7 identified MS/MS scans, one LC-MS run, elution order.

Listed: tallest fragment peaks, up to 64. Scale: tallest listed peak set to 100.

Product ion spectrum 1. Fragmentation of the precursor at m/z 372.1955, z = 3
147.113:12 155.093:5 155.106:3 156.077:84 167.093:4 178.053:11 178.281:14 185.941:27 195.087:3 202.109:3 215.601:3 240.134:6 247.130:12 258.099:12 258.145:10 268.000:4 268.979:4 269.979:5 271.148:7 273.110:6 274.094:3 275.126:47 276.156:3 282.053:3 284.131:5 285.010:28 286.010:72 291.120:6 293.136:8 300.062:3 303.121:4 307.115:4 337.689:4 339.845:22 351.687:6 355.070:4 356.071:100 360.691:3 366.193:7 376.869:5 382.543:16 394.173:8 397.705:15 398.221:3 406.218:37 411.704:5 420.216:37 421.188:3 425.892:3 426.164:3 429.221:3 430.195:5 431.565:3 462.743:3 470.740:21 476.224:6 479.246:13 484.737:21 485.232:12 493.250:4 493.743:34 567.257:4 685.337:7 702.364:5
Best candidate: GSRTSRGHEK
Match confidence: 90%
Ion assignments: b8++ at 420.22, b9++ at 484.74, y1 at 147.11, y2-H2O at 258.15, b7-NH3 at 685.34, parent-H2O+++ at 366.19, b9-NH3++ at 476.22, b7++ at 351.69, b8-NH3++ at 411.70, b7 at 702.36, y2 at 276.16

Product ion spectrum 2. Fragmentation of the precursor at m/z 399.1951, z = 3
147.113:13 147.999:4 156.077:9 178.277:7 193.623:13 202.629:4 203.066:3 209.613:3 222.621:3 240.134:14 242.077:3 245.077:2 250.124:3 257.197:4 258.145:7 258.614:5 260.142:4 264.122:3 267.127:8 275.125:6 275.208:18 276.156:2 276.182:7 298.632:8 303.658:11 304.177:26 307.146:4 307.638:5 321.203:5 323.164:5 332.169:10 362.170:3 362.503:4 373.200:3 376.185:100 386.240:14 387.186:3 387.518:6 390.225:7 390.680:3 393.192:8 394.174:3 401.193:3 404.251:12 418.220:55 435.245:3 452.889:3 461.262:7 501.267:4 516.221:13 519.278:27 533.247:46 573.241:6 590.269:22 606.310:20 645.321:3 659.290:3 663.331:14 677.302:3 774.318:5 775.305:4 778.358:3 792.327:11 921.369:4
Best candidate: RFNDGSDEKK
Match confidence: 99%
Ion assignments: b3 at 418.22, b4 at 533.25, y4 at 519.28, b2 at 304.18, b5 at 590.27, y5 at 606.31, y2 at 275.21, y6 at 663.33, y3-H2O at 386.24, internal EK-H2O at 240.13, b4-NH3 at 516.22, y3-H2O++ at 193.62, y1 at 147.11, y3 at 404.25, y5++ at 303.66, b7 at 792.33, y6++ at 332.17, parent-H2O+++ at 393.19, b4++ at 267.13, a2 at 276.18, a3 at 390.23, internal EK at 258.15, b5-NH3 at 573.24, b7-H2O at 774.32, b4-NH3++ at 258.61, y6-H2O++ at 323.16, b7-NH3 at 775.31, b8 at 921.37, y3++ at 202.63, y4-H2O at 501.27, y4++ at 260.14, y2-H2O at 257.20, y6-H2O at 645.32, b6-H2O at 659.29, y7 at 778.36, b3++ at 209.61, b3-NH3 at 401.19, internal SD at 203.07, b6 at 677.30, internal DE at 245.08

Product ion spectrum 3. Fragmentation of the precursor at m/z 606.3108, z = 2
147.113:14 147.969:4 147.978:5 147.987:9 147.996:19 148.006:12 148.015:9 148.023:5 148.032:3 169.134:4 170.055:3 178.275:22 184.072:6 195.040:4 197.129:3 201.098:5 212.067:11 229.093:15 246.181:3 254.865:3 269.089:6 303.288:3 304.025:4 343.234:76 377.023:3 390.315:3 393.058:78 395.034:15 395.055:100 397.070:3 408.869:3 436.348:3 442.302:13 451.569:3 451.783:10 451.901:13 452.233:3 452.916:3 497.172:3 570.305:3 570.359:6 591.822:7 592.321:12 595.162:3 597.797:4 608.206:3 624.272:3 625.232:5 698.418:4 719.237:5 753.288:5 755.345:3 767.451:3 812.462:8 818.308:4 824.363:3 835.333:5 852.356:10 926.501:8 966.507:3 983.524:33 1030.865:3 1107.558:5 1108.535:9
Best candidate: NNGNNQQVPVK
Match confidence: 99%
Ion assignments: y3 at 343.23, y9 at 983.52, b2 at 229.09, y1 at 147.11, y4 at 442.30, b2-NH3 at 212.07, b8-NH3 at 852.36, y8 at 926.50, y7 at 812.46, b3-NH3 at 269.09, y5 at 570.36, b6-NH3 at 625.23, b7-NH3 at 753.29, a2 at 201.10, y6 at 698.42, parent-NH3++ at 597.80, y2 at 246.18, b5-NH3 at 497.17, y9-NH3 at 966.51

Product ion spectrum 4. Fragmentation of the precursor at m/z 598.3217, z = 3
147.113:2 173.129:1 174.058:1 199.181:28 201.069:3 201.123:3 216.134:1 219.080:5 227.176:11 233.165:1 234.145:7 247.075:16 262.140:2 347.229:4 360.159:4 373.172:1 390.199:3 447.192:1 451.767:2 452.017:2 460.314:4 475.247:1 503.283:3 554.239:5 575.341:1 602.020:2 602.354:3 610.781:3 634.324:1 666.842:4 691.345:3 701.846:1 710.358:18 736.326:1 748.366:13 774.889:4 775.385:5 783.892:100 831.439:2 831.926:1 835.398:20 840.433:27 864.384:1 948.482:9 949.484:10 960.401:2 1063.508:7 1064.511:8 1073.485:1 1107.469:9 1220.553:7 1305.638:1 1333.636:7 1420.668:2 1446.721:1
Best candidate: ILFSSREEQQDILSK
Match confidence: 99%
Ion assignments: y13++ at 783.89, a2 at 199.18, y14++ at 840.43, y12++ at 710.36, b2 at 227.18, b11 at 1333.64, y2 at 234.15, y13-NH3++ at 775.39, y3 at 347.23, y13-H2O++ at 774.89, y11++ at 666.84, y4 at 460.31, internal LS at 201.12, y1 at 147.11, y5 at 575.34, b12 at 1446.72, y2-H2O at 216.13, y14-NH3++ at 831.93, a11 at 1305.64, y12-NH3++ at 701.85, internal LS-CO at 173.13
Another precursor seems to contribute: MDLSGGMLQDK/2 at m/z 597.78, with b2 at 247.08, y2 at 262.14, b3 at 360.16, y3 at 390.20, b4 at 447.19, y4 at 503.28, y5 at 634.32, y6 at 691.35, y7 at 748.37, y8 at 835.40, y9 at 948.48, y10 at 1063.51

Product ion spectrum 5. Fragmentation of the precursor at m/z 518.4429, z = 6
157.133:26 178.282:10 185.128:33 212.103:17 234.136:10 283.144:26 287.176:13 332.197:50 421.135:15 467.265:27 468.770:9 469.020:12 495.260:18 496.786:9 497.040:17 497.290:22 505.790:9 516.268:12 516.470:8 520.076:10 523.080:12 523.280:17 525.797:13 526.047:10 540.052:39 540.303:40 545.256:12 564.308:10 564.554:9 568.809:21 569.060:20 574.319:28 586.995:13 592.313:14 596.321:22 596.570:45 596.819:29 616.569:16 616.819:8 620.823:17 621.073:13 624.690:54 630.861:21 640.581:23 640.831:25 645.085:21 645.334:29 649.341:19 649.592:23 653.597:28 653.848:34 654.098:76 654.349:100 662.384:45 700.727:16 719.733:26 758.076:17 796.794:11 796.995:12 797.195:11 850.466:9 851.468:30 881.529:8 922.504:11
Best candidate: LAFYPNQDGDILRDQVLHEHIQRLSK
Match confidence: 99%
Ion assignments: y15+++ at 624.69, b3 at 332.20, y16+++ at 662.38, b2 at 185.13, y9++ at 574.32, a4 at 467.27, y18+++ at 719.73, a2 at 157.13, y10++ at 630.86, b4 at 495.26, y19+++ at 758.08, y17+++ at 700.73, b5 at 592.31, y14+++ at 587.00, y8++ at 505.79, y8-H2O++ at 496.79, y7 at 881.53

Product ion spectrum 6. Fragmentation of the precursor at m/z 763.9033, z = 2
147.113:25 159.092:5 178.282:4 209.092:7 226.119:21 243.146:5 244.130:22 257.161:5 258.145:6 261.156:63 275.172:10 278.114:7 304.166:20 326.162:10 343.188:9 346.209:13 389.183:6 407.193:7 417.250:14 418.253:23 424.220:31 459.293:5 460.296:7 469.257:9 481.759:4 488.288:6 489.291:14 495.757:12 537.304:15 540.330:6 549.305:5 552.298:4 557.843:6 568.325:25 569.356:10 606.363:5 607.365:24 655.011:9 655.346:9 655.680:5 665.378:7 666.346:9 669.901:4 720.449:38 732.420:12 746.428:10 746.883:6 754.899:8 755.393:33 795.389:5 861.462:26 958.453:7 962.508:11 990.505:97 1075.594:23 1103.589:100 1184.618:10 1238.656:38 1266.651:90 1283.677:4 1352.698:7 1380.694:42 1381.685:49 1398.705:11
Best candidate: WRLLYEELYNK
Match confidence: 99%
Ion assignments: b8 at 1103.59, b7 at 990.51, b9 at 1266.65, y2 at 261.16, b10 M+1 at 1381.69, b10 at 1380.69, a9 at 1238.66, parent-NH3++ at 755.39, y3 at 424.22, b6 at 861.46, y1 at 147.11, a8 at 1075.59, y2-NH3 at 244.13, y4 at 537.30, b5 at 732.42, b7++ at 495.76, a7 at 962.51, y9 at 1184.62, b2-NH3 at 326.16, b4 at 569.36, y5 at 666.35, b2 at 343.19, parent-H2O++ at 754.90, y7 at 958.45, a10 at 1352.70, y3-NH3 at 407.19, internal YN at 278.11, y2-H2O at 243.15, y6 at 795.39, imm(W) at 159.09, b8++ at 552.30

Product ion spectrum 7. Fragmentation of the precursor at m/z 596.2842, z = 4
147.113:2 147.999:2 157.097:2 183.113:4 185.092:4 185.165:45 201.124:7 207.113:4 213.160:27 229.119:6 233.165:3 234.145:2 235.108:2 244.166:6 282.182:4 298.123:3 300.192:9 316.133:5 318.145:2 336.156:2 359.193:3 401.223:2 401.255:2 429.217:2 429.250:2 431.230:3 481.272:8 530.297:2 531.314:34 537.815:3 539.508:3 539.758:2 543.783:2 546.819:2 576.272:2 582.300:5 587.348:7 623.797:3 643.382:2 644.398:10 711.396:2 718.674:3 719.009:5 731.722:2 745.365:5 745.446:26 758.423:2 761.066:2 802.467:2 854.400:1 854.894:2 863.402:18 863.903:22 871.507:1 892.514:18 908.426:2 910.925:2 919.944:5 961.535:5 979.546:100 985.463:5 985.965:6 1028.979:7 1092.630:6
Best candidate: IDPSMLPARWFC[+57.0215]YYNSHPK
Match confidence: 99%
Ion assignments: y13++ M+1 at 863.90, y13++ at 863.40, a2 at 201.12, y16++ at 1028.98, y15++ M+1 at 985.97, y2 at 244.17, b2 at 229.12, y17+++ M+1 at 719.01, y5 at 582.30, y6 at 745.37, y14++ at 919.94, y15++ at 985.46, y17+++ at 718.67, y7 at 908.43, y1 at 147.11, y13-NH3++ at 854.89, y13-H2O++ at 854.40

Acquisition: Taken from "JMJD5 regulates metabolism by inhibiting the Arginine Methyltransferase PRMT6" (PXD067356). The study's record names Homo sapiens and Mus musculus. Recorded for this sample: genotype: JMJD5 catalytically dead mutant. Digested with trypsin. Fragmentation was carried out by HCD, with Orbitrap Fusion Lumos as the instrument.